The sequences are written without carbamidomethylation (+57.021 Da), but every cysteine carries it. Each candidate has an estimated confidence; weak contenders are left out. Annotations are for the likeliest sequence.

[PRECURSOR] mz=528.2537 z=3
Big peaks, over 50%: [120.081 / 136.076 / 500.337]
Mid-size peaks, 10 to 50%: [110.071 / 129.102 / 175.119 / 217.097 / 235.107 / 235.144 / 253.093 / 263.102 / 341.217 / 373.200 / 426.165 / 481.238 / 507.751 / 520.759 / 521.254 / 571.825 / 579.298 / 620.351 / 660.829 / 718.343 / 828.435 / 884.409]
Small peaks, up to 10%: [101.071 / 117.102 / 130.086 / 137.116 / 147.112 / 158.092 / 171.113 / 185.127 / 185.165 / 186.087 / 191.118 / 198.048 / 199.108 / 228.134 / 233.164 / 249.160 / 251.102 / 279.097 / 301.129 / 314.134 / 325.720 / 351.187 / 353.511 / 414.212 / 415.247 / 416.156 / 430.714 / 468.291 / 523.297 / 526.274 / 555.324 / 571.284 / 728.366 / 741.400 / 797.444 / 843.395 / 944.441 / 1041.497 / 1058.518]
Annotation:
- 175.119: y1
- 373.200: y6^2
- 430.714: y7^2
- 481.238: y8^2
- 1058.518: y9
- 579.298: y10^2
- 660.829: y11^2
- 718.343: y12^2
- 263.102: b2
- 426.165: b3
- 158.092: y1-NH3
- 526.274: y4-NH3
- 728.366: y6-NH3
- 843.395: y7-NH3
- 944.441: y8-NH3
- 1041.497: y9-NH3
- 520.759: y9-H2O^2
- 521.254: y9-NH3^2
- 235.107: a2
- 171.113: int PT-CO
- 199.108: int PT
- 251.102: int DY-CO
- 279.097: int DY
- 314.134: int PTD
- 120.081: imm(F)
- 136.076: imm(Y)
Leading candidate: FDYVPTDTTPRDR
Conf.: 99%
Chemical formula: C69H103N19O24; Monoisotopic mass: 1581.7423 Da; Matched intensity: 56%; From protein: ATPase MORC2 (MORC2, Q9Y6X9); Residues: 828-840; Neutral mass: 1581.739 Da; Stretches of unproven order: T8-D12

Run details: This sample is of Homo sapiens origin. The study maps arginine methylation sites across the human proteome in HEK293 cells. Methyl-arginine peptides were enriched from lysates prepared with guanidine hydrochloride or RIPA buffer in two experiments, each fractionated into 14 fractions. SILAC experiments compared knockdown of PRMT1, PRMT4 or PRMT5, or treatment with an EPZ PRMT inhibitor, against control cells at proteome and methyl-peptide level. Sample details: strain: HEK293; material: cells; extract: total proteome; method: SILAC labelling; fraction: 02. Digestion: trypsin. The method of fragmentation was HCD.